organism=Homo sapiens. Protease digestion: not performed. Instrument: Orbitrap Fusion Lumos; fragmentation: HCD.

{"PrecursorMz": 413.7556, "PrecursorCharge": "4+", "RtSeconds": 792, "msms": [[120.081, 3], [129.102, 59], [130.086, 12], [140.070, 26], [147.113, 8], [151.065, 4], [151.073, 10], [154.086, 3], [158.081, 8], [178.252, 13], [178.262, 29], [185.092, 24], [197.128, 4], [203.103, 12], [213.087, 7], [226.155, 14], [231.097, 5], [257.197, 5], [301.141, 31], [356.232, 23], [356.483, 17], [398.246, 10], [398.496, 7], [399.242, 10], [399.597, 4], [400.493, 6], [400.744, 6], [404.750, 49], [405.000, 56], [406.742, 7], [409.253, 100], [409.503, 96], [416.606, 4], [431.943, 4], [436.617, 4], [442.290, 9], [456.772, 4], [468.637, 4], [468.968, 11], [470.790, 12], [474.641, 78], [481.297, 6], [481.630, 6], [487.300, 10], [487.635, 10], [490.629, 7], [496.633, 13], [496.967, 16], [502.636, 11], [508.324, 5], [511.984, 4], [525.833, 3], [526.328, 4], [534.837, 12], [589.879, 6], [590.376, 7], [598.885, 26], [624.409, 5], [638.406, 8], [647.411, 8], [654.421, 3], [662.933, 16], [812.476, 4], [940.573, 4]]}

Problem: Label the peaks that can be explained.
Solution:
| m/z | ion |
|---|---|
| 147.113 | y1 +K |
| 812.476 | y6 |
| 406.742 | y6++ |
| 940.573 | y7 +K |
| 470.790 | y7++ |
| 534.837 | y8++ +K |
| 598.885 | y9++ +K |
| 399.597 | y9+++ |
| 662.933 | y10++ +K |
| 442.290 | y10+++ |
| 474.641 | y11+++ +P |
| 356.232 | y11++++ |
| 508.324 | y12+++ +T |
| 231.097 | b2 +ET |
| 502.636 | b12+++ |
| 129.102 | y1-H2O |
| 130.086 | y1-NH3 |
| 525.833 | y8-H2O++ |
| 526.328 | y8-NH3++ |
| 589.879 | y9-H2O++ |
| 590.376 | y9-NH3++ |
| 654.421 | y10-NH3++ |
| 213.087 | b2-H2O |
| 203.103 | a2 |
| 409.253 | precursor-H2O++++ |
| 409.503 | precursor-NH3++++ |
| 226.155 | internal PK |
| 257.197 | internal KK |
| 120.081 | imm F |
| 356.483 | y11++++ iso1 |

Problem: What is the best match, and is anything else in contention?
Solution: ETPKKKKKRFSFK
Match confidence: secure, 99%